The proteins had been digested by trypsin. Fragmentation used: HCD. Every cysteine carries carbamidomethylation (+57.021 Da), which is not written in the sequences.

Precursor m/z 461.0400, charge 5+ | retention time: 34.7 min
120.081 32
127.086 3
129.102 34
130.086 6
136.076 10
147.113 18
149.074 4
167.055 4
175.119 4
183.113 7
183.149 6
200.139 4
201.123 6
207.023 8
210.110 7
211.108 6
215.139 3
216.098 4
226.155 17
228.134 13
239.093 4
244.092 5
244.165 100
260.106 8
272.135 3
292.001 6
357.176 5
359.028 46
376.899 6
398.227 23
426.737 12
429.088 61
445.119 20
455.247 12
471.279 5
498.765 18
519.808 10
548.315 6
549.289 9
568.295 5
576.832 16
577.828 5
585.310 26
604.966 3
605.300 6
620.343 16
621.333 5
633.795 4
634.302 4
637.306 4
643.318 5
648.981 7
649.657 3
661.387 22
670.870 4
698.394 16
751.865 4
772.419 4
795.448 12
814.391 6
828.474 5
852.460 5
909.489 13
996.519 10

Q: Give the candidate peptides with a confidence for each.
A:
1. LNEAKEEFTSGGPLGQKRDPK: 90%

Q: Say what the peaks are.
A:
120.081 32 imm. F
127.086 3 ?
129.102 34 y1-H2O
130.086 6 y1-NH3
136.076 10 ?
147.113 18 y1
149.074 4 ?
167.055 4 ?
175.119 4 ?
183.113 7 ?
183.149 6 ?
200.139 4 a2
201.123 6 ?
207.023 8 ?
210.110 7 ?
211.108 6 b2-NH3
215.139 3 ?
216.098 4 ?
226.155 17 y2-H2O
228.134 13 b2
239.093 4 ?
244.092 5 ?
244.165 100 y2
260.106 8 ?
272.135 3 ?
292.001 6 ?
357.176 5 b3
359.028 46 ?
376.899 6 ?
398.227 23 ?
426.737 12 ?
429.088 61 ?
445.119 20 ?
455.247 12 ?
471.279 5 y8++
498.765 18 ?
519.808 10 y9++
548.315 6 y10++
549.289 9 ?
568.295 5 ?
576.832 16 y11++
577.828 5 ?
585.310 26 ?
604.966 3 ?
605.300 6 ?
620.343 16 y12++
621.333 5 ?
633.795 4 ?
634.302 4 ?
637.306 4 ?
643.318 5 ?
648.981 7 ?
649.657 3 ?
661.387 22 ?
670.870 4 y13++
698.394 16 ?
751.865 4 ?
772.419 4 ?
795.448 12 ?
814.391 6 b7
828.474 5 y7
852.460 5 ?
909.489 13 ?
996.519 10 ?